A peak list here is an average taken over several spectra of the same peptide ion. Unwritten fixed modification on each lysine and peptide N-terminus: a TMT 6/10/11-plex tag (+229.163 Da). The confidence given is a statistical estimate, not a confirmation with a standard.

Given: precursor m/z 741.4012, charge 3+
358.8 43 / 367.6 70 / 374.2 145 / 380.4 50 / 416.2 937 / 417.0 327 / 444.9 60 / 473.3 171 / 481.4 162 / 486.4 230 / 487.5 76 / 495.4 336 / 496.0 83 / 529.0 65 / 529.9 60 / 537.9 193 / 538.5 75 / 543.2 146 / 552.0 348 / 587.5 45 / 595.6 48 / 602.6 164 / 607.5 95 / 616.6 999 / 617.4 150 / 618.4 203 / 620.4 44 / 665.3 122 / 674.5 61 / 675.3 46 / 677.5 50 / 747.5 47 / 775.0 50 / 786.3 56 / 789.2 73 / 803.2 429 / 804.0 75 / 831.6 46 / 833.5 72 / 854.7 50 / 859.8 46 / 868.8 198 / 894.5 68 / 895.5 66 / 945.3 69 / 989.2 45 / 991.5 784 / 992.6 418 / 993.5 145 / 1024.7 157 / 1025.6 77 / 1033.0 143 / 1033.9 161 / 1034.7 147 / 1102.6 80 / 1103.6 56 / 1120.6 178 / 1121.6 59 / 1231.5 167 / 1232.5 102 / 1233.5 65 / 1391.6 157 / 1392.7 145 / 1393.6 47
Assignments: 374.2 [y4] | 618.4 [y6 +MI] | 894.5 [y8 +FE] | 991.5 [y9 +P] | 496.0 [y9++] | 1120.6 [y10 +E] | 1391.6 [y13 +GTI] | 587.5 [b1 +K] | 358.8 [b2++ +E] | 831.6 [b3 +D] | 416.2 [b3++] | 444.9 [b4++ +G] | 495.4 [b5++ +T] | 1102.6 [b6 +I] | 552.0 [b6++] | 616.6 [b7++ +E] | 665.3 [b8++ +P] | 803.2 [b10++ +FE] | 868.8 [b11++ +M] | 989.2 [b14++ +IGA] | 1024.7 [b15++ +A] | 992.6 [y9 iso1] | 1103.6 [b6 iso1] | 1121.6 [y10 iso1] | 1392.7 [y13 iso1]
Proposed sequence: KEDGTIEPFEMIGAAR - 99%
Chemical formula: C92[13C]8H162N22[15N]2O30S
Backbone bonds with an ion: 13 of 15

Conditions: Taxonomy: Zea mays. The method of fragmentation was CID. Fragment m/z values are accurate only to about 0.5.